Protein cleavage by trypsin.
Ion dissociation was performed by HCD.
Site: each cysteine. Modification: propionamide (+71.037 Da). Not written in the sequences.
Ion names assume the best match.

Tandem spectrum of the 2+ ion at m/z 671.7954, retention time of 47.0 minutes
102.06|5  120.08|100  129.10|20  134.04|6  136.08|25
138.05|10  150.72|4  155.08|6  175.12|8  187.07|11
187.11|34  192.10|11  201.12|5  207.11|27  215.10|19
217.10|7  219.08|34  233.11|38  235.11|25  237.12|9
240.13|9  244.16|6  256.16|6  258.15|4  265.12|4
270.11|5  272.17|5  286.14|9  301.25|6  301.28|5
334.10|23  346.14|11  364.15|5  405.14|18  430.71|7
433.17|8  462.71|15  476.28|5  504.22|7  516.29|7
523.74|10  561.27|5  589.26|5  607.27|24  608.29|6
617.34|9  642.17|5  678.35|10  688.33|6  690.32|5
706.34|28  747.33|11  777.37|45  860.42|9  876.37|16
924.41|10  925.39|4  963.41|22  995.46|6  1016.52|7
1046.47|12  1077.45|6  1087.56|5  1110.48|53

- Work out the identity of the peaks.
  120.08  imm. F
1110.48  b10
777.37  b7
233.11  y2
219.08  AM(+15.99) internal
706.34  b6
207.11  a2
235.11  b2
607.27  b5
334.10  M(+15.99)AD internal
215.10  y2-H2O
405.14  AM(+15.99)AD internal
462.71  b8++
1046.47  b10-CH4SO
187.07  AD internal
346.14  b3-H2O
678.35  a6
924.41  b8
286.14  DVA internal
860.42  b8-CH4SO
240.13  EK-H2O internal
433.17  DVAM(+15.99) internal
217.10  b2-H2O
688.33  b6-H2O
134.04  y1
102.06  imm. E
589.26  b5-H2O
364.15  b3
258.15  EK internal

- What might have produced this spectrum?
  FSEKDVAM(+15.99)ADVD [99%]

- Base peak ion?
  Ion: imm. F. m/z: 120.08. Corresponds to the immonium ion of phenylalanine.